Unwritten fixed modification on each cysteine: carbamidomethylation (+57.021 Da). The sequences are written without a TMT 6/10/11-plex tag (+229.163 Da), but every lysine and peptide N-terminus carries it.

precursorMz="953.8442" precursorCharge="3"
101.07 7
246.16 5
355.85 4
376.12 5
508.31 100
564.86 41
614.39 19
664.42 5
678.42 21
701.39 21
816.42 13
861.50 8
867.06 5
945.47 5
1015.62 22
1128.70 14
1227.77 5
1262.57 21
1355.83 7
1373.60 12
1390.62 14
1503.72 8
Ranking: {"KLEADLVQIQGEMEDVVQEAR via the M+1 peak": "90%"}
Modifications: only the fixed ones
Matched intensity: 94%
Precursor neutral mass: 2858.511 Da (M+1 peak)
Order not shown by the fragments: K1-D5, G11-M13, V16-E19, A20-R21
Identified fragments: immonium Q at 101.07 | y2 at 246.16 | MED internal at 376.12 | b5^2+ at 508.31 | b6^2+ at 564.86 | b7^2+ at 614.39 | b8^2+ at 678.42 | y6 at 701.39 | y7 at 816.42 | y8 at 945.47 | b5 at 1015.62 | b6 at 1128.70 | b7 at 1227.77 | y11 at 1262.57 | b8 at 1355.83 | y12-NH3 at 1373.60 | y12 at 1390.62 | y13 at 1503.72

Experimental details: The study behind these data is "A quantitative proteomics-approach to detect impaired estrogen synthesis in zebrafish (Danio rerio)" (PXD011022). The biological source of the sample is Danio rerio. Conditions of this sample: material: liver; time: 21 days exposure. Digest: trypsin. The measurements were made on Q Exactive.